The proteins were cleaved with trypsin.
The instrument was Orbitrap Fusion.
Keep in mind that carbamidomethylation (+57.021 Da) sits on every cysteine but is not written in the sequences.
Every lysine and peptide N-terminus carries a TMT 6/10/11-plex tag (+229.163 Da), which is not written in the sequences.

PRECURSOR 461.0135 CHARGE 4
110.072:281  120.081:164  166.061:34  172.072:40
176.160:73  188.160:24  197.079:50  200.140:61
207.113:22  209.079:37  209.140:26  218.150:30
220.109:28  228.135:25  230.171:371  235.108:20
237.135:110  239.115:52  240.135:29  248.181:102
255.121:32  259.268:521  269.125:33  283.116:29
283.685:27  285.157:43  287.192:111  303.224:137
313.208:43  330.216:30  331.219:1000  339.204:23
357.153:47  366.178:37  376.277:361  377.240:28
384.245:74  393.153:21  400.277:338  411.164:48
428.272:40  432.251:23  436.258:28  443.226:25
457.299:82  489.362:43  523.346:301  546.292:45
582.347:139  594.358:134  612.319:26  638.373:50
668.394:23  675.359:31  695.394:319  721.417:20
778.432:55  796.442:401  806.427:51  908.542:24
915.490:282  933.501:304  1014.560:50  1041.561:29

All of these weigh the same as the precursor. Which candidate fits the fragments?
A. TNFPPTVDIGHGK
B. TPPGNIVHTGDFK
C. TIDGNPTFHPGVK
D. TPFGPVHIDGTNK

B

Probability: 99%
Annotation:
- b1, 331.219
- y5, 796.442
- whole tag, 230.171
- y1, 376.277
- a2, 400.277
- y4, 695.394
- y6, 933.501
- y2, 523.346
- y6-18, 915.490
- immonium H, 110.072
- immonium F, 120.081
- b4, 582.347
- a1, 303.224
- internal-VH, 237.135
- internal-NI-28, 200.140
- y5-18, 778.432
- internal-HT, 239.115
- y7-18, 1014.560
- y3, 638.373
- internal-HTGD, 411.164
- internal-GNI, 285.157
- internal-GN, 172.072
- b2, 428.272
- internal-PPGN, 366.178
- internal-PGN, 269.125
- internal-VH-28, 209.140
- internal-NI, 228.135
- b7, 908.542